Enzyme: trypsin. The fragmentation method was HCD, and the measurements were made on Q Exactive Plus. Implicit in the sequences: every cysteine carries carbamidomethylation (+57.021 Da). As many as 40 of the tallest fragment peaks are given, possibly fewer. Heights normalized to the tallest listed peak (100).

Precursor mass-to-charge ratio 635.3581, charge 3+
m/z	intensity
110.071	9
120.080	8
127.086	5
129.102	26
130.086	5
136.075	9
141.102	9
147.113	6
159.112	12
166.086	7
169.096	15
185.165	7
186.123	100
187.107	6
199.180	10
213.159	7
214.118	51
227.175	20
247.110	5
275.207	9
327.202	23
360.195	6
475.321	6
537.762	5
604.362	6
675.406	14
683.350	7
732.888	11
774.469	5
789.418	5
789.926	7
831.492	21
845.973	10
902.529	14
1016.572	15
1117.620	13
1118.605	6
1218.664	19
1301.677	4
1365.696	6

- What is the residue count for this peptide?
  Its length is 18 residues.

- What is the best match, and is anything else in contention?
  NVILVM[+15.9949]TTNAGVAETVKK
Chance of being right: 0.99
Alternative assignments: n/a

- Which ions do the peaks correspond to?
  186.123 [a2] | 214.118 [b2] | 129.102 [y1-H2O] | 327.202 [b3] | 831.492 [y8] | 227.175 [IL internal] | 1218.664 [y12] | 1016.572 [y10] | 902.529 [y9] | 675.406 [y6] | 1117.620 [y11] | 732.888 [y14(2+)] | 199.180 [IL-CO internal] | 845.973 [y16(2+)] | 275.207 [y2] | 683.350 [y13(2+)] | 185.165 [VI-CO internal] | 213.159 [VI internal] | 147.113 [y1] | 1365.696 [y13] | 360.195 [LVM[+15.9949] internal] | 475.321 [y4] | 604.362 [y5] | 130.086 [y1-NH3] | 247.110 [VM[+15.9949] internal] | 774.469 [y7]

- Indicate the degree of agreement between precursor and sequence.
  The m/z should be 635.3556 in theory, so the error is +4.0 ppm.

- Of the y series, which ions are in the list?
  y1, y2, y4, y5, y6, y7, y8, y9, y10, y11, y12, y13, y14 and y16.

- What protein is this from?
  ATP-dependent Clp protease, ATP-binding subunit ClpA (VC_1144, Q9KSW2), residues 601 to 618.